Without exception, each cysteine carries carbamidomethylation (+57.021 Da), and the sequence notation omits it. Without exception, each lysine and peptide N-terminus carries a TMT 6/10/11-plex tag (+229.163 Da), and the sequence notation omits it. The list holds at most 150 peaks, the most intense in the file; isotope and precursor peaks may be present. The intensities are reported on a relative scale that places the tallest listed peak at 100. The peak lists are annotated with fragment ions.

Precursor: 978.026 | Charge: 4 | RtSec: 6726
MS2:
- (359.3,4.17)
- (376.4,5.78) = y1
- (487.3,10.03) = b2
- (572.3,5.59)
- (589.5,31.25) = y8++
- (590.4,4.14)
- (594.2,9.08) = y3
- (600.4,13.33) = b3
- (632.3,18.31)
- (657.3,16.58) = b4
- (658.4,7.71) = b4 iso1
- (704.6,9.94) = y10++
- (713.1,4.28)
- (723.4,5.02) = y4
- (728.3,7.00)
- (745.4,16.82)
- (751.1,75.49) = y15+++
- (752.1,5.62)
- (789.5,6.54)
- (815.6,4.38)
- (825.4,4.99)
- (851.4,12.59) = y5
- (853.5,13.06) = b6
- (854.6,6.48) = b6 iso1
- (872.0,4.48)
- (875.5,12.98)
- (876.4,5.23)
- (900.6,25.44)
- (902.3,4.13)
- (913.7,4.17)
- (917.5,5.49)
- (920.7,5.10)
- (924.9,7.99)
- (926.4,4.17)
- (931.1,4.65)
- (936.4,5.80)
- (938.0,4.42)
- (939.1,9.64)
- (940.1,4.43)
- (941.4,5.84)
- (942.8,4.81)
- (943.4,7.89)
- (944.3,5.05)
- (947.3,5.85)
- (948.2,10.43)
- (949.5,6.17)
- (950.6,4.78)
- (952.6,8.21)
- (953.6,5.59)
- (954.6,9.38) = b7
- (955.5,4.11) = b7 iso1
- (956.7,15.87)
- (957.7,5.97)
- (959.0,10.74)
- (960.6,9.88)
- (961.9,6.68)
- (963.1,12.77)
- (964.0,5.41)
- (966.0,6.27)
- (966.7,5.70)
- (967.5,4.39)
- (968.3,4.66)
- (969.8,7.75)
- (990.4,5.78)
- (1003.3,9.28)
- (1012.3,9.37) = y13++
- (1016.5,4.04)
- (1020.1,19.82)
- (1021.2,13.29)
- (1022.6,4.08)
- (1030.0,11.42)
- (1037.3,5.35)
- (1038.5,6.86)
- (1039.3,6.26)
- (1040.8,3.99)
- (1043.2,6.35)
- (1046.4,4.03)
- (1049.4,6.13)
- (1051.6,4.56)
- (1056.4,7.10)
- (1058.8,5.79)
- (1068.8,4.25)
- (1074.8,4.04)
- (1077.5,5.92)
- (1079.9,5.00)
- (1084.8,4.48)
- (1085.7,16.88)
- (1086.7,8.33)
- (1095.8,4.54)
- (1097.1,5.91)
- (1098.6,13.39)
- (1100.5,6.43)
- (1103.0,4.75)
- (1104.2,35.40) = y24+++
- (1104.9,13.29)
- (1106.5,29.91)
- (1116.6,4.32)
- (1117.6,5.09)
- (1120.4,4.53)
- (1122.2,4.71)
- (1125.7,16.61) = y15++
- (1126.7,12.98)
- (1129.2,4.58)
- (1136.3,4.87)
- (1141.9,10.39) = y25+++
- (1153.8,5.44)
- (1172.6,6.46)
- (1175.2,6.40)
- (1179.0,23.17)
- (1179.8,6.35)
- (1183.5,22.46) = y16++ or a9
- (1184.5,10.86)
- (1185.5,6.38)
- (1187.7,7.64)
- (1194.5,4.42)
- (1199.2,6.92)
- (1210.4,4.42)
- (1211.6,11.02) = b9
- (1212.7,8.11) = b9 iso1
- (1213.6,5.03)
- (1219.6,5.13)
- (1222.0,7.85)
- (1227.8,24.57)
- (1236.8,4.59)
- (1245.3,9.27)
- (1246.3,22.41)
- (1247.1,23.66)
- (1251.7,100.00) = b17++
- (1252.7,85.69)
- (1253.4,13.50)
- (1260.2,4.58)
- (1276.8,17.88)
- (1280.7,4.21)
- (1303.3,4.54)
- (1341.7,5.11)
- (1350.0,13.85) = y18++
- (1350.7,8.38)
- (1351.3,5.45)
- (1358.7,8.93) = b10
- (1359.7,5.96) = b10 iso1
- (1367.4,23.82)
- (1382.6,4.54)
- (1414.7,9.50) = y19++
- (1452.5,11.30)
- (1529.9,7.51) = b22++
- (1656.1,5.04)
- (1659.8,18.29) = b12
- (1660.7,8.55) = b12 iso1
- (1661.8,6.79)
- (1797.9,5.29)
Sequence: EQLGPVTQEFWDNLEKETEGLRQEMSK (confidence 0.99)
Modifications: only the fixed ones; Chemical formula: C163[13C]12H277N40[15N]3O55S; Monoisotopic mass: 3908.0235 Da; Intensity explained: 33%; Protein: Apolipoprotein A-I (APOA1, P02647); Position in protein: 86-112; Measured neutral mass: 3908.075 Da

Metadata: The analysed material came from Homo sapiens. The enzyme used for digestion was trypsin. These are CID spectra acquired on Orbitrap Fusion Lumos. Fragment tolerance: 0.5 m/z.